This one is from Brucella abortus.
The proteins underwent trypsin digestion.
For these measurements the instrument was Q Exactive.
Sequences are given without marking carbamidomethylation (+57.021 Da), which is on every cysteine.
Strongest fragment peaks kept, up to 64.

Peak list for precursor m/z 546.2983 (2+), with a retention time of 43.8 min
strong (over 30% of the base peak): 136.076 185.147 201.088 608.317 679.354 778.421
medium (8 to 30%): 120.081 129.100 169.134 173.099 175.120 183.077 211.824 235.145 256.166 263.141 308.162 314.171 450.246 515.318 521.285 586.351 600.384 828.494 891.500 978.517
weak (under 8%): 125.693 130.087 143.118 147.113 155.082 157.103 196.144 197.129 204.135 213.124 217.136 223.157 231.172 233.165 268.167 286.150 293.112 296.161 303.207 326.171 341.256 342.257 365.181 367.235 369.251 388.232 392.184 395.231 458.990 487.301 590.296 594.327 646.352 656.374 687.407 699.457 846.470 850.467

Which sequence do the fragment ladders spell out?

The neutral mass of the precursor (m/z 546.2983, 2+) is 1090.582 Da.

Beginning at water plus a proton (19.018), read the y ions from the C-terminus:
y1 175.120: +156.102 = R
y3 450.246: +275.126 = perhaps F + Q, or K + M(+15.99) (order unknown)
y4 521.285: +71.039 = A
y5 608.317: +87.032 = S
y6 679.354: +71.037 = A
y7 778.421: +99.067 = V
y8 891.500: +113.079 = L/I
Between the last y ion and the whole peptide (MH+): 200.09 = perhaps A + E (order unknown)

b ladder from the N-terminus, baseline proton = 1.007:
b2 201.088: +200.081 = perhaps A + E (order unknown)
b3 314.171: +113.083 = L/I

From these steps alone: [200.081]LVASA[275.126]R. L = Leu or Ile.

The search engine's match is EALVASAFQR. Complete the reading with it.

200.081 = EA (calculated 200.080)
275.126 = FQ (calculated 275.127)
Its calculated mass is 1090.577 Da, and the precursor gives 1090.582.

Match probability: 99%
Peak annotations: 679.354 y6, 778.421 y7, 608.317 y5, 201.088 b2, 175.120 y1, 314.171 b3, 891.500 y8, 120.081 imm F, 521.285 y4, 450.246 y3, 183.077 b2-H2O, 296.161 b3-H2O, 286.150 y2-NH3, 395.231 b4-H2O